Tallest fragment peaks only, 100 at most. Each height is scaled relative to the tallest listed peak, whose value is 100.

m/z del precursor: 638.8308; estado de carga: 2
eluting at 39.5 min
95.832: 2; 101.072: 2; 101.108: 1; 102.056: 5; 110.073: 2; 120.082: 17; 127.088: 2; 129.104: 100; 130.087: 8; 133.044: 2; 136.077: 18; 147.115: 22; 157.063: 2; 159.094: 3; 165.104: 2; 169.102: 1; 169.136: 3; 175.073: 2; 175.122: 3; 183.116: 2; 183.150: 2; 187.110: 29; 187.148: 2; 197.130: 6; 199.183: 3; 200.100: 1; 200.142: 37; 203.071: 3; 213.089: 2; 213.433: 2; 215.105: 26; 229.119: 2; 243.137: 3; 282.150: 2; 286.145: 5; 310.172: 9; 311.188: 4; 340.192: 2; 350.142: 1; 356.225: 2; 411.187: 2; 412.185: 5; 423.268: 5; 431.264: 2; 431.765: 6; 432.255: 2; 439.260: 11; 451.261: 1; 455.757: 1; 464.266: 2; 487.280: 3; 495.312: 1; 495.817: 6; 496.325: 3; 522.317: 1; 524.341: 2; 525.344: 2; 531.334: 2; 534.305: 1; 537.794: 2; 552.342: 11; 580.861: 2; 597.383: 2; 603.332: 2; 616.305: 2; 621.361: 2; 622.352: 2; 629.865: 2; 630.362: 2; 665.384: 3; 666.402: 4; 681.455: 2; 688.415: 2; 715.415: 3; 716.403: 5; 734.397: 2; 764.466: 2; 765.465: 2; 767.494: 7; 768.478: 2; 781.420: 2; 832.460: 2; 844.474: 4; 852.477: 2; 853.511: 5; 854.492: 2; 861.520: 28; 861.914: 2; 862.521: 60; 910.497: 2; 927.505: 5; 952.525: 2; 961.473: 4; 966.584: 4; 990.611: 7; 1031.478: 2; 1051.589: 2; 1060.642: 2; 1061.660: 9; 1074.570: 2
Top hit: SDFC[Carbamidomethyl]GLTHLVK
Chance of being right: 0.75
Could also be: none of these - 0.25
Marked peaks:
| m/z | ion |
|---|---|
| 147.115 | y1 |
| 496.325 | y4 |
| 597.383 | y5 |
| 767.494 | y7 |
| 927.505 | y8 |
| 464.266 | y8++ |
| 1074.570 | y9 |
| 537.794 | y9++ |
| 203.071 | b2 |
| 350.142 | b3 |
| 1031.478 | b9 |
| 129.104 | y1-H2O |
| 130.087 | y1-NH3 |
| 910.497 | y8-NH3 |
| 175.073 | a2 |
| 101.108 | imm K |
| 110.073 | imm H |
| 120.082 | imm F |
| 133.044 | imm C(cam) |

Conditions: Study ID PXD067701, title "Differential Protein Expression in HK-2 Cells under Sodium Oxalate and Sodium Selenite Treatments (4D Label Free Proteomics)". Taxonomy: Homo sapiens. Experimental condition: strain: HK-2; material: cells. The peptides come from proteins digested with trypsin. Instrument: Q Exactive; fragmentation: HCD.